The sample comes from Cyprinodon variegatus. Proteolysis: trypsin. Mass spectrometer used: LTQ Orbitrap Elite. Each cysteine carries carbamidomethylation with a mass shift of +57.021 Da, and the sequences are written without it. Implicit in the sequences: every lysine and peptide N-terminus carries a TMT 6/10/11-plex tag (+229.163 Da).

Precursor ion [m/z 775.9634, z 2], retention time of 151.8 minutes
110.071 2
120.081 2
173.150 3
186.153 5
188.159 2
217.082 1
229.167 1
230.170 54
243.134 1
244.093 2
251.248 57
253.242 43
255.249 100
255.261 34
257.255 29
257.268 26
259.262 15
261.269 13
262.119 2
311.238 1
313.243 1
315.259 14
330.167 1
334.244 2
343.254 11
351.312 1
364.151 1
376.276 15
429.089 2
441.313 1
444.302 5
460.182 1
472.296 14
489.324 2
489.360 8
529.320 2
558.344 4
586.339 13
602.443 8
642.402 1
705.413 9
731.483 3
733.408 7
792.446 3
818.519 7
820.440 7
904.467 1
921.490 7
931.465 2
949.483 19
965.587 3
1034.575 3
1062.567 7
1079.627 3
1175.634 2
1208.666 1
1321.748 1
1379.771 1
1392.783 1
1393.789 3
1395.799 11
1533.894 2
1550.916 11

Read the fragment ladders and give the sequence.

Given a precursor m/z of 775.9634 and a charge of 2+, the neutral mass equals 1549.912 Da.

Reading from the C-terminal end, the y series starts at water plus a proton (19.018):
y1 376.276: +357.258 = K(+229.16)
y2 489.360: +113.084 = L/I
y3 602.443: +113.083 = L/I
y4 731.483: +129.040 = E
y5 818.519: +87.036 = S
y6 965.587: +147.068 = F
y7 1079.627: +114.040 = N
y8 1208.666: +129.039 = E
The last y ion falls 342.25 short of MH+, which corresponds to L/I with the terminal +229.16

b series, read from the N-terminus, beginning at a proton (1.007):
b1 343.254: +342.247 = L/I with the terminal +229.16
b2 472.296: +129.042 = E
b3 586.339: +114.043 = N
b4 733.408: +147.069 = F
b5 820.440: +87.032 = S
b6 949.483: +129.043 = E
b7 1062.567: +113.084 = L/I
Last b -> MH+ - H2O (whole peptide): 470.34 = a gap consistent with K(+229.16) + L/I

The matching sequence is LENFSELLK, which has a calculated mass of 1549.912 Da. These steps cannot tell L from I.

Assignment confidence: 99%
What each peak is: 120.081 immonium F, 230.170 intact tag, 315.259 a1, 330.167 internal SEL, 343.254 b1, 364.151 internal FSE, 376.276 y1, 444.302 a2, 472.296 b2, 489.360 y2, 558.344 a3, 586.339 b3, 602.443 y3, 705.413 a4, 731.483 y4, 733.408 b4, 792.446 a5, 818.519 y5, 820.440 b5, 921.490 a6, 931.465 b6-H2O, 949.483 b6, 965.587 y6, 1034.575 a7, 1062.567 b7, 1079.627 y7, 1208.666 y8, 1550.916 prec